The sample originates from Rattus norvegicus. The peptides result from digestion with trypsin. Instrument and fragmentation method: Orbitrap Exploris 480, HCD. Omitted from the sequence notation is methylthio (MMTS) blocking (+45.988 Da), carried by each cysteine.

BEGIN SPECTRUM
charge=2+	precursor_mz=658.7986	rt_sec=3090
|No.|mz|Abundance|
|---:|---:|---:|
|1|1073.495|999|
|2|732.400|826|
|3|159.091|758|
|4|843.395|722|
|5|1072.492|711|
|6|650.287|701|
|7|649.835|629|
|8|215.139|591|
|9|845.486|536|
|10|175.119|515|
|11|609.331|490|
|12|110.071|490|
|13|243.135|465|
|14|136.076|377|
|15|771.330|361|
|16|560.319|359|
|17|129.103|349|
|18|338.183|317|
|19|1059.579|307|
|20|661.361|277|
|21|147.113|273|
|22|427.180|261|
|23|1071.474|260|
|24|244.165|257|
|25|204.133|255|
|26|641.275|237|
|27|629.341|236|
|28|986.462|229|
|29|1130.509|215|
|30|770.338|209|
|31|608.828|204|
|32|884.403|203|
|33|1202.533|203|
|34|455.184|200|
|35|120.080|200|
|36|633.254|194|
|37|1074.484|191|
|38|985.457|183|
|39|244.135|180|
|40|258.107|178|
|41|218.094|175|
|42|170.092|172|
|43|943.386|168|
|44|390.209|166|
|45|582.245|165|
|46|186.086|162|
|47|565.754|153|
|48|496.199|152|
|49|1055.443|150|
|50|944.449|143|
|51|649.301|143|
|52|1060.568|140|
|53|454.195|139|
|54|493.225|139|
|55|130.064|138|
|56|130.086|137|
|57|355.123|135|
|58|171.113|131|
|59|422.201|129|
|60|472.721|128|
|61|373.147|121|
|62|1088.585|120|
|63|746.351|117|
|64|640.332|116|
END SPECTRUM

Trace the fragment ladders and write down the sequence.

The precursor's neutral mass is 1315.583 Da, given m/z 658.7986 and charge 2+.

y series, read from the C-terminus, beginning at water plus a proton (19.018):
y1 175.119: +156.101 = R
y? 496.199: +321.080 = a gap (residues unknown)
y? 633.254: +137.055 = H
y? 746.351: +113.097 = L/I
y? 843.395: +97.044 = P
y? 944.449: +101.054 = T
y? 1073.495: +129.046 = E
y? 1130.509: +57.014 = G
Final y -> MH+: 186.08 = W

Reading, N- to C-terminus: WGETPLH<gap 321.080>R (unresolved stretches are given as masses). L is written for L/I.

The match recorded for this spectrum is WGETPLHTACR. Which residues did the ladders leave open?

321.080 = TAC[Methylthio] (calculated 321.082)
Whole peptide: calculated 1315.580 Da, measured 1315.583.

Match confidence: secure
Matched peaks: H immonium 110.071, W immonium 159.091, y1 175.119, b3 373.147, y7 2+ 422.201, y8 2+ 472.721, y4 496.199, y10 2+ 565.754, y5 633.254, parent-NH3 2+ 650.287, y6 746.351, y7 843.395, y8 944.449, y9 1073.495, y10 1130.509
Looks chimeric with: QEDVIATANLSR [z=2] - b2 258.107, y6 661.361, y7 732.400, y8 845.486, y10 1059.579